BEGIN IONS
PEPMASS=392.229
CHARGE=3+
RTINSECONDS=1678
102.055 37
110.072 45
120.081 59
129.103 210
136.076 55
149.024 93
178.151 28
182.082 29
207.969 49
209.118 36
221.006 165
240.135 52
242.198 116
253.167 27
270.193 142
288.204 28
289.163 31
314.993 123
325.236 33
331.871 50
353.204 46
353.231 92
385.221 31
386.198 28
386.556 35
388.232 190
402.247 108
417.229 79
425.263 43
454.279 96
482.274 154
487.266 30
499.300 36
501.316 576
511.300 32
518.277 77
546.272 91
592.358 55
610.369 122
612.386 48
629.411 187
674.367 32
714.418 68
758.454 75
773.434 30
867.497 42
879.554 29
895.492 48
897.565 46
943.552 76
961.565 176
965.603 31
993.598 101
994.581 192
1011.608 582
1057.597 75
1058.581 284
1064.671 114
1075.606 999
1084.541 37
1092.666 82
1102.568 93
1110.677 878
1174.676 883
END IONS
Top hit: RIM[Oxidation]EKIRNV
Confidence in the match: firm, 99%
Molecular formula: C49H91N17O14S; Intensity explained: 39%; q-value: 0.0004; From protein: Schlafen family member 5 (SLFN5, Q08AF3); Location: 590-598; Protein's organism: Homo sapiens; Observed mass: 1173.665 Da; Residues the ladder does not order: R1-I2
Marked peaks: precursor (1174.676); y(4) (501.316); y(3) (388.232); y(5) (629.411); b(4)-CH4SO (482.274); b(2) (270.193); b(5)-CH4SO (610.369); a(2) (242.198); b(8)-CH4SO (993.598); b(3)-CH4SO (353.231); b(4) (546.272); b(3) (417.229); a(4) (518.277); b(7) (943.552); b(8) (1057.597); y(6) (758.454); y(5)-NH3 (612.386); immonium E (102.055); b(3)++ (209.118); precursor-NH3+++ (386.556); b(5) (674.367); b(6)-H2O++ (385.221); b(7)-CH4SO (879.554); b(2)-NH3 (253.167)

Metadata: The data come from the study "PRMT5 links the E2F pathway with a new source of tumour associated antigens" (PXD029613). Organism: Homo sapiens. HLA class I complexes immunoprecipitated with W6/32 antibody, eluted with acetic acid, peptides separated on ProSwift RP-1S into two pooled fractions (even/odd), label-free, Orbitrap Fusion Lumos. Sample conditions: strain: HCT116; material: colon cancer cells. These are peptides measured without any protease digest. Instrument of acquisition: Orbitrap Fusion Lumos.